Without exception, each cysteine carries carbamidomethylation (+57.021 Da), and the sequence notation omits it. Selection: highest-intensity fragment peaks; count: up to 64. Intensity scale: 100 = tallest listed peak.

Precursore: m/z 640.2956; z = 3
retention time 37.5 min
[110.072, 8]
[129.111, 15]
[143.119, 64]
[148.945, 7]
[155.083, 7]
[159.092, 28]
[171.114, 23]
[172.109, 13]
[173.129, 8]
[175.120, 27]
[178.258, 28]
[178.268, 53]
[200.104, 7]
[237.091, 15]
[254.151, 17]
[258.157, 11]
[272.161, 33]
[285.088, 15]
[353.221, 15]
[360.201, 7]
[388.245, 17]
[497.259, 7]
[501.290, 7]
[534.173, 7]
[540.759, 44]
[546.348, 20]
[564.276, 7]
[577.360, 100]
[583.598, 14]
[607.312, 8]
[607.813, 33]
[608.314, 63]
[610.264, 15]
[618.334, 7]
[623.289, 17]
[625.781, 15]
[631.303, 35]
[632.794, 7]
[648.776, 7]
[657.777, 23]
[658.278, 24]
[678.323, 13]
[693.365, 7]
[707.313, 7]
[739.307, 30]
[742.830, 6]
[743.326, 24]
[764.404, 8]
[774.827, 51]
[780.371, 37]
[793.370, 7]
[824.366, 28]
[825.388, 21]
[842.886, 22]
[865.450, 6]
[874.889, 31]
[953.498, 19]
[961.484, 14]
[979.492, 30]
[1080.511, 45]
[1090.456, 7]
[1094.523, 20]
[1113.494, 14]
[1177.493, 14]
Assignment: GITVAYHSACSM[Oxidation]QHGQR (near certain)
Elemental formula: C78H123N27O26S2 | Theoretical neutral mass: 1917.8574 Da | Cleavages seen: 10 of 16 | Protein: Glycolate oxidase iron-sulfur subunit (glcF, Q2KC15) | Location: 317-333 | Organism: Rhizobium etli
Marked peaks: {"143.119": "a2", "774.827": "y13^2", "272.161": "b3", "874.889": "y15^2", "739.307": "y12^2", "824.366": "y14^2", "175.120": "y1", "658.278": "y11^2 iso1", "657.777": "y11^2", "171.114": "b2", "842.886": "y15-CH4SO^2", "254.151": "b3-H2O", "353.221": "b4-H2O", "625.781": "y11-CH4SO^2", "583.598": "y15^3", "1113.494": "y10-CH4SO", "1177.493": "y10", "110.072": "imm H", "360.201": "y3", "497.259": "y4", "707.313": "y12-CH4SO^2", "648.776": "y11-H2O^2", "1090.456": "y9", "742.830": "y13-CH4SO^2"}

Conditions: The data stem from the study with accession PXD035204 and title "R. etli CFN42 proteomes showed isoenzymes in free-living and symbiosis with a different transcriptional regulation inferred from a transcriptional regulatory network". The sample was obtained from Rhizobium etli CFN 42. The sample: strain: CFN42; material: bacteroids from root nodules; setting: symbiosis with Phaseolus vulgaris; time: 18 days post-inoculation. The digesting enzyme was trypsin. Tandem mass spectra were obtained on LTQ by means of HCD fragmentation.